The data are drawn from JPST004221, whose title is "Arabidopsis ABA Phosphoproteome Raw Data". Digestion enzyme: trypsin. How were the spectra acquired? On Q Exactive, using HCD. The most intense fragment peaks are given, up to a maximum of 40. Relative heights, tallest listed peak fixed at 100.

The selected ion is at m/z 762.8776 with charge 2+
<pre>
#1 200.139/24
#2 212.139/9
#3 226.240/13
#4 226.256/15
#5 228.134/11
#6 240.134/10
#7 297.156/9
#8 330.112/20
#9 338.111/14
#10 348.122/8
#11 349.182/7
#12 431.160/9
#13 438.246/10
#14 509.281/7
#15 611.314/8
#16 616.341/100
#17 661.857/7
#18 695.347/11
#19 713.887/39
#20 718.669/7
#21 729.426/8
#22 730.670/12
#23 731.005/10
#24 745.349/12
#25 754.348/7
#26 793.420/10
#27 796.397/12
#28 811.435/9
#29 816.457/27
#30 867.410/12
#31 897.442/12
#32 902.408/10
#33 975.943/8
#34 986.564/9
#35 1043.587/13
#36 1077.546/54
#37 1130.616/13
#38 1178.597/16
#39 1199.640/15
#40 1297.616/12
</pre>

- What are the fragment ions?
  349.182  y3 +SSR
616.341  y6 +PGL
729.426  y7 +I
816.457  y8 +S
986.564  y10 +GL
1043.587  y11 +G
1130.616  y12 +S
1297.616  y13 +S[+79.9663]
228.134  b2 +NI
1199.640  y13-H3PO4
297.156  b3-H3PO4
611.314  b7-H3PO4
811.435  b9-H3PO4
200.139  a2
713.887  precursor-H3PO4²⁺

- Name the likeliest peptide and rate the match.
  1) NIS[+79.9663]SGGLSIPGLSSR	near certain
Looks chimeric with: EAM[+15.9949]TPLSEFEDKL, 2+, precursor 763.36. Ions: b3 348.122, y7 867.410, y9 1077.546, y10 1178.597